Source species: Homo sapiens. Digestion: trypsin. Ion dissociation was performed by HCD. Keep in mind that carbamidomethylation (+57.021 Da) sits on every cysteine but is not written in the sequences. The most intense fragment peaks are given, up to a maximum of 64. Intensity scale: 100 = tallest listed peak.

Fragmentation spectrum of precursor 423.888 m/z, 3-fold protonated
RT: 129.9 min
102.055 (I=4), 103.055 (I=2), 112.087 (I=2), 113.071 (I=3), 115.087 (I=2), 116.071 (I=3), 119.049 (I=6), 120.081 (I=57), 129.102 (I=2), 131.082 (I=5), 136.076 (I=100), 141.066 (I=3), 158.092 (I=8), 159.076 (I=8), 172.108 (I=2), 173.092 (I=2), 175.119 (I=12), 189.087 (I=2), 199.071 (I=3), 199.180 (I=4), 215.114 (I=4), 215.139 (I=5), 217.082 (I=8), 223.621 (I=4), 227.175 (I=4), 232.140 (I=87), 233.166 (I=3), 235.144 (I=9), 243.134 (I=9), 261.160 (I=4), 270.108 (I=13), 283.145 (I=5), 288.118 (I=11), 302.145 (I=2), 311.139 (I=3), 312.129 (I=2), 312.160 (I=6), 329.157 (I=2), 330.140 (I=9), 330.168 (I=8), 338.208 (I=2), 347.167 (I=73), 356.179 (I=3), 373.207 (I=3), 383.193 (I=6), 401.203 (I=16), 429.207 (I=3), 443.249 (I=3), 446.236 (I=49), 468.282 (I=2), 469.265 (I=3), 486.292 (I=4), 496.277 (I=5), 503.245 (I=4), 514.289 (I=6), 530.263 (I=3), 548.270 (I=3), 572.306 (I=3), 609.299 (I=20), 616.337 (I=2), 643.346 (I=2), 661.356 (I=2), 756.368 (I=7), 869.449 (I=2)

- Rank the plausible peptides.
  ASELLFYVN[+0.9840]GR
Estimated confidence: 99%

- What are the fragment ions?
  - 102.055: Imm-E
- 112.087: Imm-R-17
- 120.081: Imm-F
- 131.082: a2
- 136.076: Imm-Y
- 141.066: b2-18
- 158.092: y1-17
- 159.076: b2
- 175.119: y1
- 189.087: int SE-28
- 199.071: int SE-18
- 199.180: int LL-28
- 215.114: y2-17
- 215.139: int EL-28
- 217.082: int SE
- 223.621: y4^2
- 227.175: int LL
- 232.140: y2
- 233.166: int LF-28
- 243.134: int EL
- 261.160: int LF
- 270.108: b3-18
- 283.145: int FY-28
- 288.118: b3
- 311.139: int FY
- 329.157: y3-18
- 330.140: y3-17
- 330.168: int SEL
- 347.167: y3
- 373.207: a4
- 383.193: b4-18
- 401.203: b4
- 429.207: y4-17
- 443.249: int SELL
- 446.236: y4
- 486.292: a5
- 496.277: b5-18
- 514.289: b5
- 609.299: y5
- 643.346: b6-18
- 661.356: b6
- 756.368: y6
- 869.449: y7

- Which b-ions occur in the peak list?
  b2, b3, b4, b5 and b6.

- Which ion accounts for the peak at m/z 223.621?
  The ion observed at m/z 223.621 is y4^2. It represents the last 4 residues (VNGR), charge 2+.

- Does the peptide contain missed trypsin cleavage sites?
  None present.

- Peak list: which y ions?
  y1, y2, y3, y4, y5, y6 and y7.